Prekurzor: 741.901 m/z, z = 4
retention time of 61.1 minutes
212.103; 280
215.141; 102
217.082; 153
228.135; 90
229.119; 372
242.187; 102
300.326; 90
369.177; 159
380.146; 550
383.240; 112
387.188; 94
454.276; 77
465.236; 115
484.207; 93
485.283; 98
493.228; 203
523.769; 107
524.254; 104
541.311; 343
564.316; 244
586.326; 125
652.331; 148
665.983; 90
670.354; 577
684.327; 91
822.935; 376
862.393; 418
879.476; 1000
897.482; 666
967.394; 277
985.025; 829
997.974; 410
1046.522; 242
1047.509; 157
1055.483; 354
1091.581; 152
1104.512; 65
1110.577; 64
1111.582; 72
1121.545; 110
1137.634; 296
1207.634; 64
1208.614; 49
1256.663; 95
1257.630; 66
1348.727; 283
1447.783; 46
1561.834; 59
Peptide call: TDYLKPEAGETGRIILPNVNLESAHVK
Conf.: firm
Also possible: -
PTMs: none
Calculated mass: 2963.5716 Da
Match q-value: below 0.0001
Protein match: Probable JmjC domain-containing histone demethylation protein 2C (Jmjd1c, Q69ZK6)
Neutral mass: 2963.575 Da
Peaks accounted for: internal PN = 212.103, b2+ = 217.082, internal NL = 228.135, internal LK = 242.187, b3+ = 380.146, y3+ = 383.240, y4+ = 454.276, a4+ = 465.236, internal PEAGE = 484.207, b4+ = 493.228, y5+ = 541.311, y6+ = 670.354, b15++ = 822.935, b16++ = 879.476, y8+ = 897.482, b18++ = 985.025, b20++ = 1091.581

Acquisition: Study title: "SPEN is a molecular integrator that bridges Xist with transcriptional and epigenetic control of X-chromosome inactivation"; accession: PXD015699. This one is from Mus musculus. Conditions of this sample: material: nuclear extract; extract: GFP-trap immunoprecipitate. Protein digestion was performed with trypsin. Spectra from Q Exactive HF-X, fragmentation method HCD.